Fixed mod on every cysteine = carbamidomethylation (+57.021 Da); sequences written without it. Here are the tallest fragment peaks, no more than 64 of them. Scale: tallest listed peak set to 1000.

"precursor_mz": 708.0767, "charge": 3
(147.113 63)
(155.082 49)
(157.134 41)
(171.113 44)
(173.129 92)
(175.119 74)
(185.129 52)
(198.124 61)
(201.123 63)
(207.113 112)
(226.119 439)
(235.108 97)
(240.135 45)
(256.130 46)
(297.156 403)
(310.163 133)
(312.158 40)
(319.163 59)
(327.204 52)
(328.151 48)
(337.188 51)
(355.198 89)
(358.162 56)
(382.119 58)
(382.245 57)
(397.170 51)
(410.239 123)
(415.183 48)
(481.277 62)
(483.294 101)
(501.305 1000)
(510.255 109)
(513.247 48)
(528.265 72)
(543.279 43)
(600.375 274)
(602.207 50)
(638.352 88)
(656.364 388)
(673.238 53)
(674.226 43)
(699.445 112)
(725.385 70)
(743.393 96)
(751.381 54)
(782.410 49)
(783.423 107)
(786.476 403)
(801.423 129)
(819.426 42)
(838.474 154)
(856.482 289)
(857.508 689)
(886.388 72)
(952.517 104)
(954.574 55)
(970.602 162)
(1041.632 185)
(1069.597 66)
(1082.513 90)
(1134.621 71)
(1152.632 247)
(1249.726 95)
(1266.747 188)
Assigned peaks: y1 +K at 147.113 | y5 at 501.305 | y6 +V at 600.375 | y7 +V at 699.445 | y8 +S at 786.476 | y9 +A at 857.508 | y10 +I at 970.602 | y11 +A at 1041.632 | y13 +PQ at 1266.747 | b2 +TV at 201.123 | b6 at 656.364 | b7 +S at 743.393 | b8 +I at 856.482 | b11 +PQA at 1152.632 | y5-H2O at 483.294 | y13-NH3 at 1249.726 | b6-H2O at 638.352 | b7-H2O at 725.385 | b8-H2O at 838.474 | b11-H2O at 1134.621 | a2 at 173.129 | int(PG) at 155.082 | int(AI-CO) at 157.134 | int(AI) at 185.129 | int(PQ-CO) at 198.124 | int(PQ) at 226.119 | int(PGT) at 256.130 | int(PQA) at 297.156 | int(KPT) at 327.204 | int(PTE) at 328.151 | int(VPGT) at 355.198 | int(IPQA) at 410.239 | int(PTES) at 415.183 | int(PQAIA) at 481.277 | int(PTESI) at 528.265
Candidate: TVKPTESIPQAIASVVPGTVK
Conf.: almost certain, 99%
Molecular formula: C95H164N24O30 | Calculated mass: 2121.2045 Da | Precursor error: +1.8 ppm | Matched intensity: 76% | Backbone bonds with an ion: 12 of 20 | Precursor neutral mass: 2121.208 Da | Order not shown by the fragments: T1-V2, K3-E6, P9-Q10, P17-V20

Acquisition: Sample origin: Sordaria macrospora. Enzymatic digestion was performed using trypsin. Spectra were acquired on Q Exactive HF. The software merged each recognised isotope cluster into one peak at charge 1.